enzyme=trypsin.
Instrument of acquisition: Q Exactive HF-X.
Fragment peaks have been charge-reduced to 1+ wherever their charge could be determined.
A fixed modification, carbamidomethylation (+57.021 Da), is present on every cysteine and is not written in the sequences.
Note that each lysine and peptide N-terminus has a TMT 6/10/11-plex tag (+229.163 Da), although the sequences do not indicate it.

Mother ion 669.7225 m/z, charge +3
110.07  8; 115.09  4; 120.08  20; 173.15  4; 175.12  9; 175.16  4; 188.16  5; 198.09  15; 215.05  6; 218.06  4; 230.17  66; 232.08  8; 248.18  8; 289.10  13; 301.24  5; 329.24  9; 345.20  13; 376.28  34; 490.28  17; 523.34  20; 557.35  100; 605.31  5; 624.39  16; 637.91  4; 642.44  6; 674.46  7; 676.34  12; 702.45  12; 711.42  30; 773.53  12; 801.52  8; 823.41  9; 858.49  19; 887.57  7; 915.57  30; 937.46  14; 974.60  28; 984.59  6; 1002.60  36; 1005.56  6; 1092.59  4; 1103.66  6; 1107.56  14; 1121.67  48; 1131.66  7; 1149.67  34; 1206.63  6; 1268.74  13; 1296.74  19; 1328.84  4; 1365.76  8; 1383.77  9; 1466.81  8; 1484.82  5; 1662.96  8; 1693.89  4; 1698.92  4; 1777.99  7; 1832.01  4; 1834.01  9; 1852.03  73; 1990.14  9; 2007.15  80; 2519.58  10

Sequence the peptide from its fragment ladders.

The precursor has m/z 669.7225 and charge 3+, which gives a neutral mass of 2006.146 Da.

y ladder, starting at 19.018 for water plus a proton, read from the C-terminus:
y1 376.28: +357.26 = K(+229.16)
y2 523.34: +147.06 = F
y3 624.39: +101.05 = T
y4 711.42: +87.03 = S
y5 858.49: +147.07 = F
y6 1005.56: +147.07 = F
y7 1092.59: +87.03 = S
y8 1206.63: +114.04 = N
y10 1662.96: +456.33 = perhaps K(+229.16) + V (order unknown)
Subtract the last y ion from the whole peptide (MH+): 344.19 = D with the terminal +229.16

In the b series, reading runs from the N-terminus and begins at a proton (1.007):
b1 345.20: +344.19 = D with the terminal +229.16
b2 702.45: +357.25 = K(+229.16)
b3 801.52: +99.07 = V
b4 915.57: +114.05 = N
b5 1002.60: +87.03 = S
b6 1149.67: +147.07 = F
b7 1296.74: +147.07 = F
b8 1383.77: +87.03 = S
b9 1484.82: +101.05 = T
Subtract the last b ion from the whole peptide (MH+, less water): 504.32 = perhaps F + K(+229.16) (order unknown)

For the matched peptide, DKVNSFFSTFK, the calculated mass is 2006.145 Da.

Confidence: 0.99
Matched peaks: prec = 2007.15, whole tag = 230.17, a6 = 1121.67, b5 = 1002.60, b6 = 1149.67, y1 = 376.28, y4 = 711.42, b4 = 915.57, a5 = 974.60, immonium F = 120.08, y2 = 523.34, y5 = 858.49, b7 = 1296.74, y3 = 624.39, a7 = 1268.74, b1 = 345.20, b2 = 702.45, a3 = 773.53, b8 = 1383.77, b9-H2O = 1466.81, b3 = 801.52, b8-H2O = 1365.76, y10 = 1662.96, b6-H2O = 1131.66, a2 = 674.46, a4 = 887.57, b5-H2O = 984.59, y6 = 1005.56, y8 = 1206.63, b9 = 1484.82, y7 = 1092.59